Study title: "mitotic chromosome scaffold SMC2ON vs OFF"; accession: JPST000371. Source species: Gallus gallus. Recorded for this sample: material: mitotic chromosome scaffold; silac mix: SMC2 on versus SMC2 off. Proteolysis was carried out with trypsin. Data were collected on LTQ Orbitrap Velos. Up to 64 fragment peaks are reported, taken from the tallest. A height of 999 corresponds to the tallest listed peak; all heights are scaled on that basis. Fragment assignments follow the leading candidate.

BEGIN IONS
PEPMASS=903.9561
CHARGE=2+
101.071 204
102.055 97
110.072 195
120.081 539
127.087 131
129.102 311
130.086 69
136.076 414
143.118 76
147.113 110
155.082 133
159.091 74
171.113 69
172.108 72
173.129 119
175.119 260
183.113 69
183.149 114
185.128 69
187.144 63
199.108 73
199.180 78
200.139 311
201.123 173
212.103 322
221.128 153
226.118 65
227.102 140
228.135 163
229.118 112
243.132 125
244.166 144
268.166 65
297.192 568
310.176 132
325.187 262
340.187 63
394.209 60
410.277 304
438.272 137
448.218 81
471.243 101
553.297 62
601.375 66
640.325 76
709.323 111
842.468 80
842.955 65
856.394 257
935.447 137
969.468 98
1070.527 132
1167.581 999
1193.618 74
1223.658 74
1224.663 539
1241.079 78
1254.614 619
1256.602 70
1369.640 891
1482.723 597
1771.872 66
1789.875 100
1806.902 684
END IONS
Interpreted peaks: 175.119 = y1 | 448.218 = y4 | 709.323 = y6 | 856.394 = y7 | 1070.527 = y9 | 1167.581 = y10 | 1254.614 = y11 | 1369.640 = y12 | 1482.723 = y13 | 155.082 = b2 | 212.103 = b3 | 325.187 = b4 | 438.272 = b5 | 553.297 = b6 | 640.325 = b7 | 127.087 = a2 | 297.192 = a4 | 410.277 = a5 | 1806.902 = prec | 143.118 = int. GL-CO | 171.113 = int. GL | 199.108 = int. PT | 201.123 = int. LD-CO | 229.118 = int. LD | 268.166 = int. PGL | 120.081 = Imm-F
First choice: GPGLLDSPTIFNFSADR
Conf.: 0.99
Other candidates: none in contention
Calculated mass: 1805.8948 Da | Mass error: +1.6 ppm | Intensity explained: 61% | Residues the ladder does not order: G1-P2, T9-I10, N12-F13, S14-D16